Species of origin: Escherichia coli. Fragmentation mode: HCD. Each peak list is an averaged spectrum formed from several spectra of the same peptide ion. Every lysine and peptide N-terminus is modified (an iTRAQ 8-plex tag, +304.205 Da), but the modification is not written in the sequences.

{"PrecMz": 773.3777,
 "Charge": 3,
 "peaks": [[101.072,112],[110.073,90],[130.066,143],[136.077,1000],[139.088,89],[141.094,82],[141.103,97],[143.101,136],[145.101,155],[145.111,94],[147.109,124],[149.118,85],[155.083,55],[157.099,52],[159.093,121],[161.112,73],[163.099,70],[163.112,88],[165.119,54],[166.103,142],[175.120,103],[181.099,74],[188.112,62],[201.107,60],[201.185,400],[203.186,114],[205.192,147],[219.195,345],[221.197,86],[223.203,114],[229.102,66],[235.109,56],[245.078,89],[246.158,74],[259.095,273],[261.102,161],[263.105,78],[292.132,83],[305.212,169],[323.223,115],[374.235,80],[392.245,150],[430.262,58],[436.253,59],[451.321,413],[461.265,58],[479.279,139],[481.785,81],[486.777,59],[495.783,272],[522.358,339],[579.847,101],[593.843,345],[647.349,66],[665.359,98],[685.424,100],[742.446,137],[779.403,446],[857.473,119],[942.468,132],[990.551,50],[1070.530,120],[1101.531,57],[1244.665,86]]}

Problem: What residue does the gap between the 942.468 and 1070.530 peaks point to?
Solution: Taking the difference yields 128.062, in agreement with glutamine (Q), residue mass 128.059.

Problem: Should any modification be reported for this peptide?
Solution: Yes, this peptide has deamidation on N10.

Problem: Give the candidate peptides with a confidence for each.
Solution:
1. SSWNYQFDEN[+0.9840]GYAK | 0.99

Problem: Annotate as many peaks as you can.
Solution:
* 101.072 = immonium Q
* 136.077 = immonium Y
* 159.093 = immonium W
* 292.132 = internal GYA
* 305.212 = cleaved tag
* 392.245 = b1
* 451.321 = y1
* 461.265 = b2-H2O
* 479.279 = b2
* 522.358 = y2
* 647.349 = b3-H2O
* 665.359 = b3
* 685.424 = y3
* 742.446 = y4
* 779.403 = b4
* 857.473 = y5
* 942.468 = b5
* 1070.530 = b6
* 1101.531 = y7

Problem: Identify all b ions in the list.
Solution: b1, b2, b3, b4, b5 and b6.

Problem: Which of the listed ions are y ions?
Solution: y1, y2, y3, y4, y5 and y7.

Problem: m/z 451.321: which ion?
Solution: Ion y1 is the peak at m/z 451.321: the last residue (K), charge 1+.